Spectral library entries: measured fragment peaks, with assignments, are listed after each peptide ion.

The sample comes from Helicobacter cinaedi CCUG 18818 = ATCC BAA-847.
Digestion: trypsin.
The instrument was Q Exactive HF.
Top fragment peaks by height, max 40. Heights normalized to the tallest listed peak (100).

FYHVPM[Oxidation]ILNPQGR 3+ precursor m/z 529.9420
110.0717   45% <immonium H>
120.0809   26% <immonium F>
129.1023   36%
130.0866   10%
131.1181   14%
136.0759   59% <immonium Y>
147.1129   17%
175.1195   23% <y1>
183.1131   10%
187.1078   12%
201.1233   10%
215.1387   10%
229.1308   12% <y4^2+>
242.1506   12%
243.1348   12%
245.0956   12% <int(PM[Oxidation])>
269.1244   10%
283.1418   10% <a2>
284.1643   13%
304.0008   21%
322.6612   13% <b5^2+>
350.1859   10%
364.1812   46%
396.1827   20% <b6^2+>
406.7274   10%
440.2248   12% <y4-NH3>
448.1958   40% <b3>
457.2514   100% <y4>
516.3155   11%
547.2676   44% <b4>
554.2652   10% <y5-NH3>
571.2940   87% <y5>
629.3981   17%
644.3084   10% <b5>
684.3766   27% <y6>
782.3459   18%
791.3504   29% <b6>
799.5045   12%
904.4393   12% <b7>
1022.4869   10%
Posterior probability: 0.99

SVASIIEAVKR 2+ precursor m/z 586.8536
129.1025   27%
136.0759   25%
143.1181   55% <int(VA-CO)>
147.1131   12%
155.0813   17%
159.1128   100% <a2>
171.1129   62% <int(VA)>
173.0921   32%
175.1197   18% <y1>
181.0967   25%
183.0763   21%
187.1079   54% <b2>
187.1444   18%
199.1078   21%
201.0872   34%
242.1498   26%
258.1458   16% <b3>
294.1808   15%
327.1672   24% <b4-H2O>
355.2070   13%
358.1631   12%
426.2311   15%
469.2559   16%
473.3192   25% <y4>
493.8044   18% <y9^2+>
584.2740   26%
602.3627   46% <y5>
697.3593   19%
715.4478   88% <y6>
745.4508   15%
746.4473   27%
828.5285   31% <y7>
857.3903   24%
859.5330   16%
915.5602   49% <y8>
930.5692   20%
986.6003   80% <y9>
1001.6058   32%
1020.4584   14%
1134.4957   21%
Posterior probability: 0.99